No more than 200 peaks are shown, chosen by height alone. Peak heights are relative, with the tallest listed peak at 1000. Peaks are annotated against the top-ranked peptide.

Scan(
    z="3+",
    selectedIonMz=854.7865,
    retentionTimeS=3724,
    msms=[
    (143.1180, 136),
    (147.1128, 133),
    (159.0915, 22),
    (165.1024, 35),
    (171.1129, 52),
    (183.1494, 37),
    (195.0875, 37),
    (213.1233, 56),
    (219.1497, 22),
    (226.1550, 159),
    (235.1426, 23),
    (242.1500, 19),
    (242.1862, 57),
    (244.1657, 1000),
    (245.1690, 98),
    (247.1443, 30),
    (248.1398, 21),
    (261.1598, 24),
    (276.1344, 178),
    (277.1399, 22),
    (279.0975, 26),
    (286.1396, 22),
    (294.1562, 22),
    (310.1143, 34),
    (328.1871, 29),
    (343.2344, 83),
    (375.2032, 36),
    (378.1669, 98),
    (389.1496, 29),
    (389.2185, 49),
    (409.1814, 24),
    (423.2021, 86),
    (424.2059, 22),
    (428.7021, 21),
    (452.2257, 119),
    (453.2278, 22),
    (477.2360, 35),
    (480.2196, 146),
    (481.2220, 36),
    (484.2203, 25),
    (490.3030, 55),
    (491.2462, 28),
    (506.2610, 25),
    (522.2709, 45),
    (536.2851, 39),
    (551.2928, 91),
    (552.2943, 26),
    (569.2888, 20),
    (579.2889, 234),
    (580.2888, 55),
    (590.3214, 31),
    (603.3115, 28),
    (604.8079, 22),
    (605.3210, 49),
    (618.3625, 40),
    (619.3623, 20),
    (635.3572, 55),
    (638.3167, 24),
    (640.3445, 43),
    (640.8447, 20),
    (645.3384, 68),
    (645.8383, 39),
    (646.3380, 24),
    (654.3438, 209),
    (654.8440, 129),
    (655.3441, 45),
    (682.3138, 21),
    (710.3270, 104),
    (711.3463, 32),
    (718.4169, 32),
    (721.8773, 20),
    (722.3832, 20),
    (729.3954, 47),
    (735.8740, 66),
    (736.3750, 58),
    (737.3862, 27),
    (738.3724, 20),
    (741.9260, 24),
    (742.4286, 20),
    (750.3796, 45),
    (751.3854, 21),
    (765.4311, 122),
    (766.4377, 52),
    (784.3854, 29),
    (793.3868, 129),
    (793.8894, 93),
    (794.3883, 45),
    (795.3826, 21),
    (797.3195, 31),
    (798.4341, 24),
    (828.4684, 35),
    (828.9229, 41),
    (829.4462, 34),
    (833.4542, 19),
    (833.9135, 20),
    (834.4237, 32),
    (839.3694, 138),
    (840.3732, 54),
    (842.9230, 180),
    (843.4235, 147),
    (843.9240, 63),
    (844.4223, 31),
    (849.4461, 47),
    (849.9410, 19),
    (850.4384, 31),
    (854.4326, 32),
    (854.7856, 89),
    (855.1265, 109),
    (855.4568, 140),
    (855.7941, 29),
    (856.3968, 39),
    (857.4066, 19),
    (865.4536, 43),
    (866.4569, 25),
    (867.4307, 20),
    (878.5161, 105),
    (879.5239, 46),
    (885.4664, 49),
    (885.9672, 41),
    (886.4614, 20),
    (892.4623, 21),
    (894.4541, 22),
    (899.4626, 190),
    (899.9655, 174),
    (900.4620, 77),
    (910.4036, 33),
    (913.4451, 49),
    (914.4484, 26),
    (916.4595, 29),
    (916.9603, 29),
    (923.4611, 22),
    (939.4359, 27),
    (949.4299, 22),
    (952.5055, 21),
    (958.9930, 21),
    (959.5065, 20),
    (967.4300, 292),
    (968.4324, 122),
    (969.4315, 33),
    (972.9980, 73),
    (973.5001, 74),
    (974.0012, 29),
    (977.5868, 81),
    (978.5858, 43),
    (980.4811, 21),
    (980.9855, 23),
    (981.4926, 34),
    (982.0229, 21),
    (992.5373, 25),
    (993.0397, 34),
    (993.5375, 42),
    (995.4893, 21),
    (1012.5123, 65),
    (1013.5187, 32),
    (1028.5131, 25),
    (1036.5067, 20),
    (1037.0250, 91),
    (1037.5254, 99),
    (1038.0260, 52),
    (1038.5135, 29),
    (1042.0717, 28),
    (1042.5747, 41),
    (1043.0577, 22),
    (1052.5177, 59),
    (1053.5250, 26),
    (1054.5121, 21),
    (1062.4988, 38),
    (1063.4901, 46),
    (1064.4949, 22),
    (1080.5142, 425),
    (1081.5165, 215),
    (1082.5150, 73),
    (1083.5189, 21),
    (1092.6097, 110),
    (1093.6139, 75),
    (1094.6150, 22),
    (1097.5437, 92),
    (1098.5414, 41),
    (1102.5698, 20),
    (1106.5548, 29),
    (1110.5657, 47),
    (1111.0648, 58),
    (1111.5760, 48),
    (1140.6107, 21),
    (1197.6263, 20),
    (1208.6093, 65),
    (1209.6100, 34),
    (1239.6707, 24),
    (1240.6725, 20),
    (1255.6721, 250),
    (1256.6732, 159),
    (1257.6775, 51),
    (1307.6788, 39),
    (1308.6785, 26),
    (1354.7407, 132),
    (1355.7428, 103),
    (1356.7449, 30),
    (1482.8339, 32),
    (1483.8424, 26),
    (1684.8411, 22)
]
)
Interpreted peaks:
a2	143.1180
y1	147.1128
b2	171.1129
int(GH)	195.0875
int(FV-CO)	219.1497
y2-H2O	226.1550
int(QL)	242.1500
int(LK)	242.1862
y2	244.1657
y2 13C	245.1690
int(FV)	247.1443
int(FQ-CO)	248.1398
int(IF)	261.1598
int(FQ)	276.1344
int(FQ) 13C	277.1399
int(YD)	279.0975
b3	286.1396
int(GHV)	294.1562
int(DGH)	310.1143
int(DVI)	328.1871
y3	343.2344
int(QFV)	375.2032
int(VYD)	378.1669
int(MEQ)	389.1496
int(IFQ)	389.2185
int(DGHV)	409.1814
int(FQF)	423.2021
int(FQF) 13C	424.2059
a5	452.2257
a5 13C	453.2278
int(VYDV)	477.2360
b5	480.2196
b5 13C	481.2220
b9^2+	484.2203
y4	490.3030
int(KVYD)	506.2610
int(FQFV)	522.2709
int(IFQF)	536.2851
a6	551.2928
a6 13C	552.2943
b6	579.2889
b6 13C	580.2888
b11^2+	604.8079
y5	618.3625
y5 13C	619.3623
b12-H2O^2+	645.3384
b12-H2O^2+ 13C	645.8383
b12-H2O^2+ 13C2	646.3380
b12^2+	654.3438
b12^2+ 13C	654.8440
b12^2+ 13C2	655.3441
b7	710.3270
b13^2+	735.8740
b13^2+ 13C	736.3750
y12^2+	741.9260
y12^2+ 13C	742.4286
y6	765.4311
y6 13C	766.4377
b14-H2O^2+	784.3854
b14^2+	793.3868
b14^2+ 13C	793.8894
b14^2+ 13C2	794.3883
b15-H2O^2+	833.9135
b8	839.3694
b8 13C	840.3732
b15^2+	842.9230
b15^2+ 13C	843.4235
b15^2+ 13C2	843.9240
b15^2+ 13C3	844.4223
p^3+	854.7856
p^3+ 13C	855.1265
p^3+ 13C2	855.4568
p^3+ 13C3	855.7941
y7	878.5161
y7 13C	879.5239
b16^2+	899.4626
b16^2+ 13C	899.9655
b16^2+ 13C2	900.4620
a9	939.4359
b9	967.4300
b9 13C	968.4324
b9 13C2	969.4315
b17^2+	972.9980
b17^2+ 13C	973.5001
b17^2+ 13C2	974.0012
y8	977.5868
y8 13C	978.5858
y16^2+	992.5373
y16^2+ 13C	993.0397
y16^2+ 13C2	993.5375
b18-NH3^2+	1028.5131
b18^2+	1037.0250
b18^2+ 13C	1037.5254
b18^2+ 13C2	1038.0260
y17^2+	1042.0717
y17^2+ 13C	1042.5747
a10	1052.5177
a10 13C	1053.5250
b10-H2O	1062.4988
b10-NH3	1063.4901
b10-NH3 13C	1064.4949
b10	1080.5142
b10 13C	1081.5165
b10 13C2	1082.5150
b10 13C3	1083.5189
y9	1092.6097
y9 13C	1093.6139
y9 13C2	1094.6150
b19^2+	1110.5657
b19^2+ 13C	1111.0648
b19^2+ 13C2	1111.5760
b11	1208.6093
b11 13C	1209.6100
y10	1255.6721
y10 13C	1256.6732
y10 13C2	1257.6775
b12	1307.6788
b12 13C	1308.6785
y11	1354.7407
y11 13C	1355.7428
y11 13C2	1356.7449
y12	1482.8339
y12 13C	1483.8424
b15	1684.8411
Assignment: GLDGHVMEQLKVYDVIFQFVPK
Est. probability: 99%
PTMs: none
Formula: C120H184N28O32S
Monoisotopic mass: 2561.3352 Da
Explained intensity: 81%
Bonds covered: 19 of 21
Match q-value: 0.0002
Neutral mass: 2561.338 Da

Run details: The biological material was derived from Arabidopsis thaliana. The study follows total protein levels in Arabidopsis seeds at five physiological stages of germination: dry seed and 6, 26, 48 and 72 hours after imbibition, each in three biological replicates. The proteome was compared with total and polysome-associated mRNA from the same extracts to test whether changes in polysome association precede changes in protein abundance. Conditions of this sample: strain: Columbia-0; material: germinating seeds; genotype: wild type; extract: total protein, chloroform/methanol precipitation, tryptic digest. Enzyme used for proteolysis: trypsin. Note that the data were acquired on Q Exactive HF with HCD fragmentation.